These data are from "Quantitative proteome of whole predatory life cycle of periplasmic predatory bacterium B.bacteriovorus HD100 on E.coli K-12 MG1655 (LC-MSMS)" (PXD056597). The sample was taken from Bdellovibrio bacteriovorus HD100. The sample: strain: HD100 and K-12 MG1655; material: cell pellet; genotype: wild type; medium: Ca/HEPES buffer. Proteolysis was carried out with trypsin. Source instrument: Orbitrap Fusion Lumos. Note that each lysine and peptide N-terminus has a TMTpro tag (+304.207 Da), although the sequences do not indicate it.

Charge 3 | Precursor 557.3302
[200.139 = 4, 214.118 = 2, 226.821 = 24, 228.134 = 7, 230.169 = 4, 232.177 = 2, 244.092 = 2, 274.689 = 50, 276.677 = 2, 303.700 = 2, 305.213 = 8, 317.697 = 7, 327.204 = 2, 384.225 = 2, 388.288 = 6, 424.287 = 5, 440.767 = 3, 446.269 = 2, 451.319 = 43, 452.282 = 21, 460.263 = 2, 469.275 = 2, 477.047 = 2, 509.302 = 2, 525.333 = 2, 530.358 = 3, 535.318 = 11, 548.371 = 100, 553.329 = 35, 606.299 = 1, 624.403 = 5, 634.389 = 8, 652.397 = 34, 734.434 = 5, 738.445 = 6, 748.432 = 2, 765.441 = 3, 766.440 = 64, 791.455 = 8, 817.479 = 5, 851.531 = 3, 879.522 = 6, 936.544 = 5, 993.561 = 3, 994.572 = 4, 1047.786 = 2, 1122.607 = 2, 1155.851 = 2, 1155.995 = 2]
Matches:
  FTVNLGGEPK (prob. 99%)
Modifications: only the fixed ones
Mass error: -0.5 ppm
Matched intensity: 85%
Bond coverage: 9 of 9
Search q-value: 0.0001
Neutral mass: 1668.969 Da
Fragment ions: 200.139: internal NL-CO; 214.118: internal VN; 228.134: internal NL; 244.092: internal GGE; 274.689: y2++; 305.213: tag ion; 327.204: internal VNL; 384.225: internal VNLG; 424.287: a1; 451.319: y1; 452.282: b1; 525.333: a2; 530.358: y2-H2O; 535.318: b2-H2O; 548.371: y2; 553.329: b2; 624.403: a3; 634.389: b3-H2O; 652.397: b3; 734.434: y4; 738.445: a4; 748.432: b4-H2O; 766.440: b4; 791.455: y5; 851.531: a5; 879.522: b5; 936.544: b6; 993.561: b7; 994.572: b7 isotope; 1122.607: b8